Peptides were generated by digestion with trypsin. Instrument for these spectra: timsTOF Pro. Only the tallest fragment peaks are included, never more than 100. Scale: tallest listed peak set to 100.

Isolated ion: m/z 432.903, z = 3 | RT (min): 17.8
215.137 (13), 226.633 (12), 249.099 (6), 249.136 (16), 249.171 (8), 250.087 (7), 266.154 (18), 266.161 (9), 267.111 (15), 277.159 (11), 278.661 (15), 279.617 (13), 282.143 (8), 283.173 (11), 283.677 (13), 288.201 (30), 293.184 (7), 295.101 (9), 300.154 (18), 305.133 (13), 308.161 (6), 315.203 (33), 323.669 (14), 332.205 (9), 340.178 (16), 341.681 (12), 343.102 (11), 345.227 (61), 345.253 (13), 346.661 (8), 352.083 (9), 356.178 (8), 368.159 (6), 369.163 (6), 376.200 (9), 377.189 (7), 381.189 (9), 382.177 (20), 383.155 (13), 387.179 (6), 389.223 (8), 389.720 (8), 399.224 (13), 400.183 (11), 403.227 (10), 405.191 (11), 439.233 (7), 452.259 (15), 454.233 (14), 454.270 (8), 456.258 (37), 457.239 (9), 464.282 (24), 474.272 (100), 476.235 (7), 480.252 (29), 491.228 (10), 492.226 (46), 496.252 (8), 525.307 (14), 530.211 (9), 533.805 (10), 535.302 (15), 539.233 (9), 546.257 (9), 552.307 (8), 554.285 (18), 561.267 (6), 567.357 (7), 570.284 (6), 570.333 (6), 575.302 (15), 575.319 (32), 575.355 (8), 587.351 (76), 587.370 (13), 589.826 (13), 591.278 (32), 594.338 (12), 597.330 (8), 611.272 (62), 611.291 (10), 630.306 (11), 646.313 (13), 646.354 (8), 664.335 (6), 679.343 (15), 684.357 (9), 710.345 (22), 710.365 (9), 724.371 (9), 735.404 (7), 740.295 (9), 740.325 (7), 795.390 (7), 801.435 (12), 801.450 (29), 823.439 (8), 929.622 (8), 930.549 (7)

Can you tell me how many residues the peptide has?
Number of residues: 11.

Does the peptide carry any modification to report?
No modification to report.

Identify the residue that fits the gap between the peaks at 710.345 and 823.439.
Peak-to-peak difference 113.094; matches leucine or isoleucine (L/I), residue mass 113.084.

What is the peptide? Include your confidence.
TEHKDVLEGIR
Assignment confidence: secure
Runners-up: n/a

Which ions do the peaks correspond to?
y(4) = 474.272, y(5) = 587.351, b(5) = 611.272, y(3) = 345.227, y(4)-H2O = 456.258, y(2) = 288.201, y(7) = 801.450, b(6) = 710.345, int. LEG = 300.154, int. VLEG = 399.224, y(9)++ = 533.805, y(4)-NH3 = 457.239, int. HKD = 381.189, b(4) = 496.252, b(7) = 823.439, int. LEG-H2O = 282.143, y(5)-NH3 = 570.333, b(3) = 368.159

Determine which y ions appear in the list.
y2, y3, y4, y5, y7 and y9.

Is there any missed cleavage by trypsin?
The enzyme failed to cut after K4, giving a count of 1.